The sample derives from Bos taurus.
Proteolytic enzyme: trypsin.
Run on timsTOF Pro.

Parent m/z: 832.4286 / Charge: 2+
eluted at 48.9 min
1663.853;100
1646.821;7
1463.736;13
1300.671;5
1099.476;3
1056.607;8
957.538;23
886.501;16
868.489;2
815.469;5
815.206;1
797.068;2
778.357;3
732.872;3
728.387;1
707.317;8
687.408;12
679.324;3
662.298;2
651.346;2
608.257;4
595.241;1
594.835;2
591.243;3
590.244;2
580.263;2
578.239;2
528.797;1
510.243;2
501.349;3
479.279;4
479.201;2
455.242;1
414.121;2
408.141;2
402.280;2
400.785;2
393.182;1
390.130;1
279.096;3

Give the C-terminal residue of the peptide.
K = lysine.

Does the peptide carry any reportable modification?
No, nothing to report.

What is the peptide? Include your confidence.
1. SLYDEVAAQGEVVRK - 99%

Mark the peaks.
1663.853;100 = precursor
1646.821;7 = ?
1463.736;13 = y13
1300.671;5 = y12
1099.476;3 = ?
1056.607;8 = y10
957.538;23 = y9
886.501;16 = y8
868.489;2 = y8-H2O
815.469;5 = y7
815.206;1 = ?
797.068;2 = ?
778.357;3 = b7
732.872;3 = ?
728.387;1 = ?
707.317;8 = b6
687.408;12 = y6
679.324;3 = a6
662.298;2 = ?
651.346;2 = ?
608.257;4 = b5
595.241;1 = ?
594.835;2 = ?
591.243;3 = ?
590.244;2 = b5-H2O
580.263;2 = ?
578.239;2 = ?
528.797;1 = y10++
510.243;2 = ?
501.349;3 = y4
479.279;4 = y9++
479.201;2 = ?
455.242;1 = ?
414.121;2 = ?
408.141;2 = ?
402.280;2 = y3
400.785;2 = ?
393.182;1 = ?
390.130;1 = ?
279.096;3 = int. YD

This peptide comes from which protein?
Bifunctional glutamate/proline--tRNA ligase (EPRS1, A0AAA9TMZ2), residues 831 to 845.

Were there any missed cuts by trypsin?
The chain stayed uncut after R14, which makes 1.

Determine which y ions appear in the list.
y3, y4, y6, y7, y8, y9, y10, y12 and y13.

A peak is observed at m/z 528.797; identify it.
m/z 528.797: y10++, the last 10 residues (VAAQGEVVRK), charge 2+.